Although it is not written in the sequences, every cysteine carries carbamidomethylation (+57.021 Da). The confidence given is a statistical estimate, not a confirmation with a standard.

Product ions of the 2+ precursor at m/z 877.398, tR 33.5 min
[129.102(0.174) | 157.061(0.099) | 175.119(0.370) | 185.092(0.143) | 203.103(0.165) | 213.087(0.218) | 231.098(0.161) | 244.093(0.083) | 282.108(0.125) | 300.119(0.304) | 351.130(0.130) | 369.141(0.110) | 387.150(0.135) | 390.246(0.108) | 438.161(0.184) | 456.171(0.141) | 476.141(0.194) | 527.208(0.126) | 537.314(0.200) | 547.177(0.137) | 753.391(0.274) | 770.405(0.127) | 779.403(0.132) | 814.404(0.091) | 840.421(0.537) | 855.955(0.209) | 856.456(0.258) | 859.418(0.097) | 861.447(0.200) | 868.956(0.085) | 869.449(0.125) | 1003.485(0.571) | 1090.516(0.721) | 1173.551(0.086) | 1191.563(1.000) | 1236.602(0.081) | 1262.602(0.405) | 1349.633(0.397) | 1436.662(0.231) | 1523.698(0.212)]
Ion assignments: y10 (1191.56), y9 (1090.52), y8 (1003.49), y7 (840.42), y11 (1262.60), y12 (1349.63), y1 (175.12), b3-H2O (300.12), y6 (753.39), y13 (1436.66), b2-H2O (213.09), y14 (1523.70), y4 (537.31), a2 (203.10), b2 (231.10), b4-H2O (387.15), y3 (390.25), y10-H2O (1173.55)
Peptide call: ETSSSATSYSSEFSKR - 0.99
Matched intensity: 67%
Organism: Homo sapiens
Measured neutral mass: 1752.781 Da
Order taken from the database: E1-T2, S11-E12, S14-K15

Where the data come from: This sample is of Homo sapiens origin. Conditions of this sample: clinical group: histologically normal; time: adult; material: frontal cortex; extract: basic reversed-phase peptide fractionation; method: basic reversed-phase fractionation, LTQ Orbitrap Elite; fraction: 08. The spectra were recorded with HCD fragmentation.